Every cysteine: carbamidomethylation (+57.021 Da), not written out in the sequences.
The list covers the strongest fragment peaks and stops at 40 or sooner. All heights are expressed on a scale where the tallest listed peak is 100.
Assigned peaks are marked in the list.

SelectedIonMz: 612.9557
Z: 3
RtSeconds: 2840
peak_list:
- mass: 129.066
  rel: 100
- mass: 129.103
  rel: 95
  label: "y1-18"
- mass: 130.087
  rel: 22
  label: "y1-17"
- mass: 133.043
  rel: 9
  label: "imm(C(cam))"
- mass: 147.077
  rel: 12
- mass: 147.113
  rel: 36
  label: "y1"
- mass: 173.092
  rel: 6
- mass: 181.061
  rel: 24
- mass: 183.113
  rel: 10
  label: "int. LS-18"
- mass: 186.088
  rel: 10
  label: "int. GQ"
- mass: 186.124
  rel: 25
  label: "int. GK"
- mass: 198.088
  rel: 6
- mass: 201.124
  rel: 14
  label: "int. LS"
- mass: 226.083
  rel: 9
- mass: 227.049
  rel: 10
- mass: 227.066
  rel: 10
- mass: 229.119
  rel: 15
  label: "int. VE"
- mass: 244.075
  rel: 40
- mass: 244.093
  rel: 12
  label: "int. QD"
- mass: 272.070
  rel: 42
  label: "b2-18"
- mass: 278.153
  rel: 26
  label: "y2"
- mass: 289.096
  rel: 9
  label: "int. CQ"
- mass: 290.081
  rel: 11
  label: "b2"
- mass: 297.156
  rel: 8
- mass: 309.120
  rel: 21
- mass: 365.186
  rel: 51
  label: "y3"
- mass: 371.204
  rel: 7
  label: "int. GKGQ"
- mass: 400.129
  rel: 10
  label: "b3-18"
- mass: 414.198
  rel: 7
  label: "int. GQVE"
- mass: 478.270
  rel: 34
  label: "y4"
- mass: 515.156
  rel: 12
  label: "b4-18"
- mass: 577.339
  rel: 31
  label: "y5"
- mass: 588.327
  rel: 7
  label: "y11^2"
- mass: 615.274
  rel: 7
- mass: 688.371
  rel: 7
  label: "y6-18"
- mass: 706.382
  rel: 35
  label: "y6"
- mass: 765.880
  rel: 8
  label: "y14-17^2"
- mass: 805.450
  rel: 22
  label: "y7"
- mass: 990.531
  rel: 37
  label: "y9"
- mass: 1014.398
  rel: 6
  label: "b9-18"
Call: ECQDEGKGQVEVLSMK
Match probability: 0.99
Modified residues: only the fixed ones | Calculated monoisotopic mass: 1835.8393 Da | Matched intensity: 71% | Cleavages seen: 10 of 15 | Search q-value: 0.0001 | Protein match: Sodium-dependent phosphate transport protein 2B (Slc34a2, Q9DBP0) | Location: 674-689 | Neutral mass: 1835.845 Da | Order not shown by the fragments: E1-C2, Q3-E5, G6-K7, G8-Q9

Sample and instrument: The sample originates from Mus musculus. Enzyme used for proteolysis: trypsin. Setup: Q Exactive HF, HCD.